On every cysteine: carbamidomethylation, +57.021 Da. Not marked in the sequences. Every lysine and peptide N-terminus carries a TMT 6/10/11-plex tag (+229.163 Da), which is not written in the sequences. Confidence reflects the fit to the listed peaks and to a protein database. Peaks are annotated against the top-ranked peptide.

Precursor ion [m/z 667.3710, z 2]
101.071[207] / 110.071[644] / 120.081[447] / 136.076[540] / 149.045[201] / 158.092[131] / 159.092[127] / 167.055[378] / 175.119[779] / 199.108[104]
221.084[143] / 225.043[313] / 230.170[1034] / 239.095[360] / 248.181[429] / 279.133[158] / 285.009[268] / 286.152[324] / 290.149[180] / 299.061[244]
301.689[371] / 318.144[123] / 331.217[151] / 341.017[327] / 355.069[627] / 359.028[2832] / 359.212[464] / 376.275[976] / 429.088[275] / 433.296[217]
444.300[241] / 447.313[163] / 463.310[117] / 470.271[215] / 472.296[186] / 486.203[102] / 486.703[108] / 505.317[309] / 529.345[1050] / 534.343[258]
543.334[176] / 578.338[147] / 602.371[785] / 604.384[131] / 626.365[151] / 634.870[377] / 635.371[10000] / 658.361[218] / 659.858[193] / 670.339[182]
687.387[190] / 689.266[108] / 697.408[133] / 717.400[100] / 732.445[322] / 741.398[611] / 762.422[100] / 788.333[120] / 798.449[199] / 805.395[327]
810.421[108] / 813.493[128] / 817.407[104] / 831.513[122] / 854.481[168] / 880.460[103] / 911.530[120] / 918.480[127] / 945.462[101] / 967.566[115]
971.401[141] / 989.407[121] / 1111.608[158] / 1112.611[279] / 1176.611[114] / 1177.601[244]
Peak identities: 175.12 = y1; 529.35 = y4; 359.21 = b1; 472.30 = b2; 543.33 = b3; 805.40 = b5; 918.48 = b6; 158.09 = y1-NH3; 286.15 = y2-NH3; 626.37 = y5-H2O; 798.45 = y7-CH4SO; 911.53 = y8-CH4SO; 741.40 = b5-CH4SO; 854.48 = b6-CH4SO; 967.57 = b7-CH4SO; 331.22 = a1; 444.30 = a2; 635.37 = prec-CH4SO²⁺; 658.36 = prec-H2O²⁺; 101.07 = immonium Q; 230.17 = whole tag
Ranking:
* EIAM(+15.99)DLLQR | highly likely, 90%
Mods: oxidation on M4
Formula: C54[13C]4H101N14[15N]O18S
Precursor mass error: +0.0 ppm
Protein match: NADH-quinone oxidoreductase subunit D (nuoD, A0ABX6NP24)
Location: 172-180
Neutral mass: 1332.727 Da

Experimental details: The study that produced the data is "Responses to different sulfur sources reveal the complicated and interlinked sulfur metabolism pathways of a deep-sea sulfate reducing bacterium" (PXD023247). The sample material stems from Oceanidesulfovibrio marinus. Digestion protease: trypsin. Run on Q Exactive Plus, fragmented with HCD.